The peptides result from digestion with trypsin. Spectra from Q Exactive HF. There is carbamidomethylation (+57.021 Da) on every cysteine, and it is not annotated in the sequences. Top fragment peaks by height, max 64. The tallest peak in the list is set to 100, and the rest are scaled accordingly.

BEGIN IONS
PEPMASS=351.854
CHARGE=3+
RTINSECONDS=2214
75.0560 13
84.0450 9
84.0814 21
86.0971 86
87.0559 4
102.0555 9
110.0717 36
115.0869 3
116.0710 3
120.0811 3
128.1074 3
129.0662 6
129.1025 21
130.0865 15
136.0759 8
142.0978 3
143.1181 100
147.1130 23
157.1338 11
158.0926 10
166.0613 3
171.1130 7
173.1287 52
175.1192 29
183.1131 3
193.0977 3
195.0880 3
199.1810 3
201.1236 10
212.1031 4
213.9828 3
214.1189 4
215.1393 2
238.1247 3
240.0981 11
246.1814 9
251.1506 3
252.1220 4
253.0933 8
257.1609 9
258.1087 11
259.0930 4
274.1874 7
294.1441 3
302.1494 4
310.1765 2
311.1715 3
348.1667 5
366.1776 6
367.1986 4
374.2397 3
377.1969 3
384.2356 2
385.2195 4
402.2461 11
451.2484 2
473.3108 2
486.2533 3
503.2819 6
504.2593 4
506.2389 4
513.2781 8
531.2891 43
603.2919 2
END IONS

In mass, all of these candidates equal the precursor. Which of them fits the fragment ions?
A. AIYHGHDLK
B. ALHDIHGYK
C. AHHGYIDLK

Best fit: B
Matched b and y ion counts: 1 for A, 4 for B and 1 for C.

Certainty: 99%
Ion assignments: 84.0814 Imm-K-NH3; 86.0971 Imm-L/I; 110.0717 Imm-H; 129.1025 y1-H2O; 130.0865 y1-NH3; 136.0759 Imm-Y; 147.1130 y1; 157.1338 a2; 310.1765 y2; 366.1776 int LHD; 367.1986 y3; 504.2593 y4